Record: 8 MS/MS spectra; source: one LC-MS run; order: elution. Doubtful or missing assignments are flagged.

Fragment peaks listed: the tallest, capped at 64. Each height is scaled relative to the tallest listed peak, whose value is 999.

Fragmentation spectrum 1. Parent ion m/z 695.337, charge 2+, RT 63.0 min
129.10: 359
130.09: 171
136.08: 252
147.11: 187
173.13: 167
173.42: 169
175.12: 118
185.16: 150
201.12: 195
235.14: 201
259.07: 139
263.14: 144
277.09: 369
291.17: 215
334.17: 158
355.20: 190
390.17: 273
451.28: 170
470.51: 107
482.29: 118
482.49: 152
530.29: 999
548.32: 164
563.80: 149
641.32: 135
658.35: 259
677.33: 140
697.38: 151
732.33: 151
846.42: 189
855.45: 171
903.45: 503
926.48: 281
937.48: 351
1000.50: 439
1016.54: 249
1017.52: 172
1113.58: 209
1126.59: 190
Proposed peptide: M(ox)ELS(fo)NLQPAAGSK - 85% or anything else - 15%
Molecular formula: C57H96N16O22S
What each peak is:
129.10,y1-H2O
130.09,y1-NH3
147.11,y1
259.07,b2-H2O
277.09,b2
291.17,y3
390.17,b3
530.29,y6
641.32,y7-NH3
658.35,y7
732.33,b6
1000.50,y10
1113.58,y11

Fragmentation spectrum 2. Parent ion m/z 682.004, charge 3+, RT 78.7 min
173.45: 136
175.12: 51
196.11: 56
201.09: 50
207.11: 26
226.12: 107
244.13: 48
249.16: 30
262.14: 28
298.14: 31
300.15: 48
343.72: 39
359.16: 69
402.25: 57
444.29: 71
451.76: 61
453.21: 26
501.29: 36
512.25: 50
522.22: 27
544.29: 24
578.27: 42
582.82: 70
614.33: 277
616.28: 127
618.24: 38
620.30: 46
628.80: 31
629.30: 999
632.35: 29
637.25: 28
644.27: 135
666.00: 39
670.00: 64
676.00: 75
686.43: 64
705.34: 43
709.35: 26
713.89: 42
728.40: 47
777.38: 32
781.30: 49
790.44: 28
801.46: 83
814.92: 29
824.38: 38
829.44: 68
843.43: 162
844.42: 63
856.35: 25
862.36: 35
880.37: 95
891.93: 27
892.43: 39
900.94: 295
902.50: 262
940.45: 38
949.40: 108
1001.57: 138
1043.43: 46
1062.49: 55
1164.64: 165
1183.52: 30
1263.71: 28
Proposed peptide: (fo)-SKDGSDYVYVTDNKGVIR - 50% or S(fo)KDGSDYVYVTDNKGVIR - 35%
Positional isomers that this scan does not fully resolve.
Protein match: Glucan-binding YG repeat protein (ABID13_002364, A0ABV2FXG7) | Protein positions: 560-577
What each peak is (best match):
175.12,y1
226.12,b2-H2O
244.13,b2
343.72,y6^2+
359.16,b3
444.29,y4
451.76,y8^2+
501.29,y9^2+
522.22,b9^2+
582.82,y10^2+
618.24,b6
632.35,y11^2+
676.00,parent-H2O^3+
686.43,y6
713.89,y12^2+
781.30,b7
801.46,y7
814.92,y14^2+
843.43,y15^2+
862.36,b8-H2O
880.37,b8
891.93,y16-H2O^2+
892.43,y16-NH3^2+
900.94,y16^2+
902.50,y8
1001.57,y9
1043.43,b9
1164.64,y10
1263.71,y11

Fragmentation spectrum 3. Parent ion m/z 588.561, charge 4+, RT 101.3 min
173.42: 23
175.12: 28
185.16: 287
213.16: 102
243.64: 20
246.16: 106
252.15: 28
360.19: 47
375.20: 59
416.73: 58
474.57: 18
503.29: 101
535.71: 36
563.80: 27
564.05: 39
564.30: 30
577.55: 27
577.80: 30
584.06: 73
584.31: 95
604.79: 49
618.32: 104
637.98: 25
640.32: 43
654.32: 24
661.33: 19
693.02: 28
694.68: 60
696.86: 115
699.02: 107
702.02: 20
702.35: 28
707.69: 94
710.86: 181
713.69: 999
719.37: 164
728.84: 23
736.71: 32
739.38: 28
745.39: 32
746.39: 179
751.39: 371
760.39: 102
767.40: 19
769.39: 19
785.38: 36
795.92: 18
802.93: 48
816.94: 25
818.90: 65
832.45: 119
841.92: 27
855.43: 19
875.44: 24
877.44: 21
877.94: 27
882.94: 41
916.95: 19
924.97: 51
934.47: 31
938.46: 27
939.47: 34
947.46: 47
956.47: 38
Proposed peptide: no confident match

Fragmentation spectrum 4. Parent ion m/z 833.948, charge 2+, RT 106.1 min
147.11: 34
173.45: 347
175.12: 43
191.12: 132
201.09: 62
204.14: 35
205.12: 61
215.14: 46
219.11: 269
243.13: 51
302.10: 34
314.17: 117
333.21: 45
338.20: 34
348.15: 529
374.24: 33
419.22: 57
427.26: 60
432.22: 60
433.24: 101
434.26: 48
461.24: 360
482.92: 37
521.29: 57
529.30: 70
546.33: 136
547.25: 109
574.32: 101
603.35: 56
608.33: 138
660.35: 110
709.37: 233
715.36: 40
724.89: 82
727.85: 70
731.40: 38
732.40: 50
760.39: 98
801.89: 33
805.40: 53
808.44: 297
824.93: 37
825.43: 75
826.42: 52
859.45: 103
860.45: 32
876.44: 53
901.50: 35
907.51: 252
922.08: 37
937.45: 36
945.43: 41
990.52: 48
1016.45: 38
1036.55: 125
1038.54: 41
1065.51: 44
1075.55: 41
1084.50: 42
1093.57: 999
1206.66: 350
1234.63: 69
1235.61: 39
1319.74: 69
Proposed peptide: FAELLGEVVTSSTK(cm)K - 65% or FAELLGEVVTSSTKK(cm) - 10% or anything else - 25%
Positional isomers that this scan does not fully resolve.
What each peak is (best match):
147.11,y1
191.12,a2
201.09,internal AE
215.14,internal EL-CO
219.11,b2
243.13,internal EL
314.17,internal AEL
333.21,y2
348.15,b3
427.26,internal AELL
433.24,a4
434.26,y3
461.24,b4
521.29,y4
546.33,a5
574.32,b5
608.33,y5
709.37,y6
724.89,y13^2+
808.44,y7
824.93,parent-H2O^2+
825.43,parent-NH3^2+
859.45,b8
907.51,y8
1036.55,y9
1093.57,y10
1206.66,y11
1319.74,y12

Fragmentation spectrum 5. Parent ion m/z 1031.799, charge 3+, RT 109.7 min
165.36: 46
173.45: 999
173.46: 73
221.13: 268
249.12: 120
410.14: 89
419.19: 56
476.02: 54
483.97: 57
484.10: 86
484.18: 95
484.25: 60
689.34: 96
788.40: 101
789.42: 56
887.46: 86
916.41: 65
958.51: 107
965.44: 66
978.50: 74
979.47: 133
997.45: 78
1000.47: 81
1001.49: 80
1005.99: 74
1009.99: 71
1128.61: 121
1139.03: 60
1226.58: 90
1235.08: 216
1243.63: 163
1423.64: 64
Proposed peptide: TFC[+58.0055]TNPSGEVATEYYEN[+0.9840]GLAVVNGHAYK - 90%
What each peak is:
221.13,a2
249.12,b2
410.14,b3
689.34,y6
788.40,y7
887.46,y8
958.51,y9
1000.47,y18^2+
1128.61,y11
1226.58,y23-NH3^2+
1235.08,y23^2+
1243.63,y12

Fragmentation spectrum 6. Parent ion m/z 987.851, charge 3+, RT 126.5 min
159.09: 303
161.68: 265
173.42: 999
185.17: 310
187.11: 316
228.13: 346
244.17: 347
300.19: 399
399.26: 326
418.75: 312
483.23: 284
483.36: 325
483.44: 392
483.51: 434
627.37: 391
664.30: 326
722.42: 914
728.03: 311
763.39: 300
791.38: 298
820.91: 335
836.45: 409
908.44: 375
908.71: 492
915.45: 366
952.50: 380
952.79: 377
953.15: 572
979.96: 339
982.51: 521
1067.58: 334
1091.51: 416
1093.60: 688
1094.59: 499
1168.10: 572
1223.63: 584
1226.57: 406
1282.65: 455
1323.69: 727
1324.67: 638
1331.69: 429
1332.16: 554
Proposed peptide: IK(cm)VLDGQVLEAGDELTEGSINPHDILK - 40% or anything else - 60%
What each peak is:
300.19,b2
399.26,b3
627.37,b5
722.42,y6
763.39,b14^2+
836.45,y7
1093.60,y10
1168.10,y22^2+
1323.69,y12
1331.69,y25^2+

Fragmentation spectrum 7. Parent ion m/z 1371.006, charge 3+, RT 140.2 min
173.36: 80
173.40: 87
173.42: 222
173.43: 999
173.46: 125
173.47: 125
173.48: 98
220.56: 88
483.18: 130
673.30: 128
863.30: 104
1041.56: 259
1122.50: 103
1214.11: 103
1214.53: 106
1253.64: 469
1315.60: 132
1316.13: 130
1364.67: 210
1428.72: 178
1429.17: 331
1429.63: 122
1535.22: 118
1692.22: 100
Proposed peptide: NGYTHVITDRLNDM(ox)GLTYTVFSDVQPDPTLANAQAGAK as its M+1 isotope - 60% or anything else - 40%
What each peak is:
1041.56,y11
1253.64,y13
1315.60,b23^2+
1364.67,parent-H2O^3+
1429.17,b25^2+
1535.22,b27^2+

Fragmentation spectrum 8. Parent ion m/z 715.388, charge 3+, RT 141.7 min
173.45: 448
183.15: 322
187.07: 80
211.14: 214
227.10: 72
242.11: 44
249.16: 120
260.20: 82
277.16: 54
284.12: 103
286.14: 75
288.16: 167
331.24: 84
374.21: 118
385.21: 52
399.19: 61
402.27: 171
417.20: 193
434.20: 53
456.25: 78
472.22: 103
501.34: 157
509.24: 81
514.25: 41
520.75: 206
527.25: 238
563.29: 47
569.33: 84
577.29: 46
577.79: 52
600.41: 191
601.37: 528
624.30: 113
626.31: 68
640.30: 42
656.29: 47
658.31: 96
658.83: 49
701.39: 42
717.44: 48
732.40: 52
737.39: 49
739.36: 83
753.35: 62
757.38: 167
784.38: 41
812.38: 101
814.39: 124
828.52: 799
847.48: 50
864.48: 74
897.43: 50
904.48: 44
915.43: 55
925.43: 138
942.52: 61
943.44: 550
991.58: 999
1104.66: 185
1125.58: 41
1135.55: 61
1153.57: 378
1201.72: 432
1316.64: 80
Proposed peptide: TK(cm)EPGSVGEPLYLDVVAALK - 75% or anything else - 25%
What each peak is:
183.15,internal PL-CO
187.07,internal GE
211.14,internal PL
227.10,internal EP
242.11,internal PGS
249.16,internal LY-CO
260.20,y2
277.16,internal LY
284.12,internal EPG
286.14,b5^2+
288.16,b2
331.24,y3
374.21,internal PLY
385.21,internal DVVA
399.19,b3-H2O
402.27,y4
417.20,b3
472.22,b9^2+
501.34,y5
514.25,b4
520.75,b10^2+
527.25,internal PGSVGE
577.29,b11^2+
577.79,b11^2+ isotope
600.41,y6
601.37,y11^2+
640.30,b6-H2O
658.31,b6
658.83,b12^2+
701.39,internal PLYLDV
739.36,b7-H2O
757.38,b7
814.39,b8
828.52,y8
864.48,y17^2+
925.43,b9-H2O
943.44,b9
991.58,y9
1104.66,y10
1125.58,a11
1135.55,b11-H2O
1153.57,b11
1201.72,y11
1316.64,b12

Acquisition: Anaerobic cultures treated 4 h with 50 µM urolithin M6 or DMSO; cells pelleted, PBS-washed, sonicated in Tris/NaCl lysis buffer with protease inhibitors; soluble proteins analysed by untargeted LC-MS/MS on an Orbitrap Fusion. Sample conditions: material: cell lysate; treatment: vehicle (DMSO); time: 4 h. Protein digestion was performed with trypsin. Recorded on Orbitrap Fusion.